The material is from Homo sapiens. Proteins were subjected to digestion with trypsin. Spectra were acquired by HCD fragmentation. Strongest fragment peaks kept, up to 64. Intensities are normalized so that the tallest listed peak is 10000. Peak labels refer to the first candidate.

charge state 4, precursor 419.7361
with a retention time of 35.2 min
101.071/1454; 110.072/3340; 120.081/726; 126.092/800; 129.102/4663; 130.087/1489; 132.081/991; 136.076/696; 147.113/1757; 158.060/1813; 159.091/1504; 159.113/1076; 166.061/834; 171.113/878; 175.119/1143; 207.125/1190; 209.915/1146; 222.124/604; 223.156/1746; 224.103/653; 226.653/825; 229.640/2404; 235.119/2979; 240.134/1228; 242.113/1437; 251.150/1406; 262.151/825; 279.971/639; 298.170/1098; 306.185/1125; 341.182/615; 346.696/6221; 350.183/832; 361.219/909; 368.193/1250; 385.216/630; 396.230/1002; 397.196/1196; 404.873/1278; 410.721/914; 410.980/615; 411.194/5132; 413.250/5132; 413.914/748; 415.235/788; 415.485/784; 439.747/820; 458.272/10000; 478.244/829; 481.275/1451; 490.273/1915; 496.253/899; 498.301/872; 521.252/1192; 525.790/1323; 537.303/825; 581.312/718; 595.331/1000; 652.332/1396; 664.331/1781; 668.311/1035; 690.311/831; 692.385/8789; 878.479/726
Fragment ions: {"y1+": 175.12, "y2+": 262.15, "y3+": 361.22, "y4+": 458.27, "y4++": 229.64, "y5+": 595.33, "y5++": 298.17, "y6+": 692.39, "y6++": 346.70, "y7++": 396.23, "y8+": 878.48, "y8++": 439.75, "y9++": 490.27, "y10++": 525.79, "b3+": 385.22, "b4+": 498.30, "b2-NH3+": 240.13, "b2-H2O++": 120.08, "b3-NH3+": 368.19, "b4-NH3+": 481.28, "a1+": 101.07, "precursor-H2O++++": 415.24, "precursor-NH3++++": 415.49, "internal PH-CO": 207.13, "internal PH": 235.12, "H immonium": 110.07}
Rank 1: QKQLQATSVPHPVSR (99%)
Modifications: none
Formula: C72H122N24O22
Error: -0.7 ppm
Matched intensity: 51%
Taxon: Homo sapiens
Measured neutral mass: 1674.915 Da
Order not fixed by the main ion series: Q1-Q3